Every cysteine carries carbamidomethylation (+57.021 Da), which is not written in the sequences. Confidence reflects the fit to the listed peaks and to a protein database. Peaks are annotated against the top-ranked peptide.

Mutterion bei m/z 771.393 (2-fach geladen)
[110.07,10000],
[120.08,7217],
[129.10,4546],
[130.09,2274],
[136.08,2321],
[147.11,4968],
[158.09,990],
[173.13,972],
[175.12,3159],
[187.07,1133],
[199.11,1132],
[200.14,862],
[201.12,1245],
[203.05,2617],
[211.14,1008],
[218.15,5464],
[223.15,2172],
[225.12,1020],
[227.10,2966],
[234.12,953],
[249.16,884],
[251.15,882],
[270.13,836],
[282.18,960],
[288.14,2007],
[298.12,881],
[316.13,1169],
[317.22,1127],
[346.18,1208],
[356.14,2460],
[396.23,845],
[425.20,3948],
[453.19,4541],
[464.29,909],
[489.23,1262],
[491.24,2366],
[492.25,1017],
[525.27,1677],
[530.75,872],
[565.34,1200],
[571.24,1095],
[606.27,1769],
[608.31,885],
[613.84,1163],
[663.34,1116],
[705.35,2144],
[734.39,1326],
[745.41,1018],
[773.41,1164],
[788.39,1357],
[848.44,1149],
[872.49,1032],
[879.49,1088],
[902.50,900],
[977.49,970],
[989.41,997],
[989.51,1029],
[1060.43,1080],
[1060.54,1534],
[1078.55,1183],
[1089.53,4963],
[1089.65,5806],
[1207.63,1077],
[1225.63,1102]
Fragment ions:
* 147.11 = y1
* 218.15 = y2
* 317.22 = y3
* 464.29 = y4
* 565.34 = y5
* 613.84 = y11++
* 203.05 = b1
* 316.13 = b2
* 453.19 = b3
* 489.23 = b8++
* 129.10 = y1-H2O
* 130.09 = y1-NH3
* 200.14 = y2-H2O
* 201.12 = y2-NH3
* 298.12 = b2-H2O
* 530.75 = b9-H2O++
* 288.14 = a2
* 425.20 = a3
* 211.14 = PL internal
* 223.15 = LH-CO internal
* 251.15 = LH internal
* 282.18 = PLA internal
* 396.23 = PLAN internal
* 110.07 = H immonium
* 120.08 = F immonium
ID: (+42.01)-CLHPLANETFVAK, probability 0.99
Calculated mass: 1540.7708 Da; Intensity explained: 51%; Cleavages seen: 8 of 12; From protein: Four and a half LIM domains protein 1 (FHL1, Q13642); Taxon: Homo sapiens; Observed mass: 1540.771 Da

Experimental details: Taxonomy: Homo sapiens. The sample: clinical group: histologically normal; time: adult; material: colon; extract: SDS-PAGE gel protein fractionation; method: gel fractionation, LTQ Orbitrap Elite; fraction: 19. The enzyme used for digestion was trypsin. Ion dissociation was performed by HCD.